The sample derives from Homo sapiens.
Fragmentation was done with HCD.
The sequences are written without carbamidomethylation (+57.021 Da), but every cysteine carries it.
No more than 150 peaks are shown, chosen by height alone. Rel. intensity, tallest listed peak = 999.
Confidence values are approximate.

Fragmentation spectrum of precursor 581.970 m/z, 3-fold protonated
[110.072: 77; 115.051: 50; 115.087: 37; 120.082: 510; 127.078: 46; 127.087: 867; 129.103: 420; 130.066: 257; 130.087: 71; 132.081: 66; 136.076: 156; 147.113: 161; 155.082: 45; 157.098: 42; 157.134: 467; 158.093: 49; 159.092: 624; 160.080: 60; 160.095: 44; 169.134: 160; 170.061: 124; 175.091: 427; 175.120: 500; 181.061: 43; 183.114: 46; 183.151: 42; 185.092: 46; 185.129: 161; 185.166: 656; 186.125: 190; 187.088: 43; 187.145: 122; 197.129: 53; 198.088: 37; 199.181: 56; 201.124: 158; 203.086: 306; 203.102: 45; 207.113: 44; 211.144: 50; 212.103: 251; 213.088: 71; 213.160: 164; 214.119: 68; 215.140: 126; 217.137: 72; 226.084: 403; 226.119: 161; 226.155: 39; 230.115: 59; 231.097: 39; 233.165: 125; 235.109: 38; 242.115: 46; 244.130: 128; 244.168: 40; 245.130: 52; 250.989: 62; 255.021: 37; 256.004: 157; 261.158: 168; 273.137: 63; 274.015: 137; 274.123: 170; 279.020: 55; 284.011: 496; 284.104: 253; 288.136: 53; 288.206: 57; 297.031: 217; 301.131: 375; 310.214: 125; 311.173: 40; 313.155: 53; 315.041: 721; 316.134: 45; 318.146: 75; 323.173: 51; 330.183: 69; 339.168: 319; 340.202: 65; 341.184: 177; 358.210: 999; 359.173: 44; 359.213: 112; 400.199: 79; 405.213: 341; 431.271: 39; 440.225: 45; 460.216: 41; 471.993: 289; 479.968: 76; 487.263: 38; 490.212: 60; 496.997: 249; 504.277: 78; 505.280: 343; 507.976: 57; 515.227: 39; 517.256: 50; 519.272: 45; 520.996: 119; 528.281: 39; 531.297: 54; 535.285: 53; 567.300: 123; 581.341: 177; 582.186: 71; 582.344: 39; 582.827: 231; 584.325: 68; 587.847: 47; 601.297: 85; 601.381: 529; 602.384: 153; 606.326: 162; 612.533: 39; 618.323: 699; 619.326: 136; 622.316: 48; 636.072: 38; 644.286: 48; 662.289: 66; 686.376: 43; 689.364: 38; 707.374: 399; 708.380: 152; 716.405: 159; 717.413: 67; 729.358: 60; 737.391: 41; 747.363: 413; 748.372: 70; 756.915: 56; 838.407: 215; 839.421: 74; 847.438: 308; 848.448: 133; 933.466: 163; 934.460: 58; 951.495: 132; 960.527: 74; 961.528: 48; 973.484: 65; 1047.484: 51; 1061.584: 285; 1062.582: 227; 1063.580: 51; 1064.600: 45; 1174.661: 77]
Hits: {"AMAATSFILMTTFPNK": 0.90}
Explained intensity: 23%; Backbone bonds with an ion: 10 of 15; Protein: NSFL1 cofactor p47 (NSFL1C, Q9UNZ2); Taxon: Homo sapiens; Precursor neutral mass: 1742.888 Da
Peak annotations: 120.082: Imm-F | 129.103: y(1)-H2O | 130.087: y(1)-NH3 | 147.113: y(1) | 175.091: a(2) | 203.086: b(2) | 244.130: y(2)-NH3 | 261.158: y(2) | 274.123: b(3) | 341.184: y(3)-NH3 | 358.210: y(3) | 359.173: int FPN | 359.213: y(3) 13C | 505.280: y(4) | 515.227: b(6)-H2O | 606.326: y(5) | 689.364: y(6)-H2O | 707.374: y(6) | 708.380: y(6) 13C | 838.407: y(7) | 951.495: y(8)